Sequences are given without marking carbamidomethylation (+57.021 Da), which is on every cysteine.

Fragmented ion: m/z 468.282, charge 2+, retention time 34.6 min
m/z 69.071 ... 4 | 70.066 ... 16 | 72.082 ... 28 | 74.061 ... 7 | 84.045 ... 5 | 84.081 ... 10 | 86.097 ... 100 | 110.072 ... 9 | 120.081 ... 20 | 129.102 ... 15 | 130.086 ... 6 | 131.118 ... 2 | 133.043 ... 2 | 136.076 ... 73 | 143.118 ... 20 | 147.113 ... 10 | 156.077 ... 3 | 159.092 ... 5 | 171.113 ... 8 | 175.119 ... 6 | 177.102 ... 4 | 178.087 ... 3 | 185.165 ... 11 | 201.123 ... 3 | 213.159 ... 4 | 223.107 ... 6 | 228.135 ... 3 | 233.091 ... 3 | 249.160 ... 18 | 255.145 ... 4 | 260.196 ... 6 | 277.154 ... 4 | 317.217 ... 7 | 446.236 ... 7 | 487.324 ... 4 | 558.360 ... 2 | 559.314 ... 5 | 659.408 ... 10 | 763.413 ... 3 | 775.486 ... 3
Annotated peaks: 74.061 (imm. T); 84.081 (imm. K-NH3); 86.097 (imm. L/I); 129.102 (y1-H2O); 130.086 (y1-NH3); 136.076 (imm. Y); 143.118 (int GI-CO); 147.113 (y1); 171.113 (int GI); 228.135 (int GIG); 249.160 (a2); 260.196 (y2); 277.154 (b2); 317.217 (y3); 487.324 (y5); 558.360 (y6); 659.408 (y7)
Candidate: IYTAGIGLK
Probability: 0.99
Theoretical neutral mass: 934.5488 Da
Share of listed intensity explained: 66%
From protein: VWFA domain-containing protein (RRG08_041016, A0AAE1BDA2)

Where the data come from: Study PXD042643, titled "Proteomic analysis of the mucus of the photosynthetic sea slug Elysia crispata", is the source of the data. The biological source of the sample is Elysia crispata. Experimental condition: material: mucus; time: adult. Digest: trypsin. MS/MS on Q Exactive, fragmentation by HCD.